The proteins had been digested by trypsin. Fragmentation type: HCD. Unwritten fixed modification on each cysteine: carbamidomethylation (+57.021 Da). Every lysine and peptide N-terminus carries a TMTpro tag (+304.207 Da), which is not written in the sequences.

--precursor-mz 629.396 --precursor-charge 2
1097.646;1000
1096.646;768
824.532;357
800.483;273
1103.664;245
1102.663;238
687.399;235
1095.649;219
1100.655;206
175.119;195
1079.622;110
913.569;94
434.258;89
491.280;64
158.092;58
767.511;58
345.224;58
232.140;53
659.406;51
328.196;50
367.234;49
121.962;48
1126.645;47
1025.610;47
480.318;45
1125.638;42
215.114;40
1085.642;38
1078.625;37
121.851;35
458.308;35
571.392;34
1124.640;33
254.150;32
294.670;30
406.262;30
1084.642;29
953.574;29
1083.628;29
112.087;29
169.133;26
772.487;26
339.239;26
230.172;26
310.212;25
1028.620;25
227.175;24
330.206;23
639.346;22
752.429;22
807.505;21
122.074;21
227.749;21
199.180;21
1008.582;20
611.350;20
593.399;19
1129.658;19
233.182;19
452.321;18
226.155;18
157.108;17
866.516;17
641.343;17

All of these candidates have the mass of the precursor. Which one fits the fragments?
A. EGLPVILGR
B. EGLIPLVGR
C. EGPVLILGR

Choice C (EGPVLILGR). Compare the matched b and y ions: 10 for A, 6 for B and 12 for C.

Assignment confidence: 99%
Peaks accounted for:
112.087: R-NH3 immonium
157.108: y1-H2O
158.092: y1-NH3
175.119: y1
215.114: y2-NH3
232.140: y2
254.150: GPV internal
310.212: PVL internal
328.196: y3-NH3
345.224: y3
367.234: GPVL internal
406.262: a1
434.258: b1
458.308: y4
491.280: b2
571.392: y5
593.399: PVLILG internal
659.406: a4
687.399: b4
767.511: y7
772.487: a5
800.483: b5
807.505: y8-NH3
824.532: y8
913.569: b6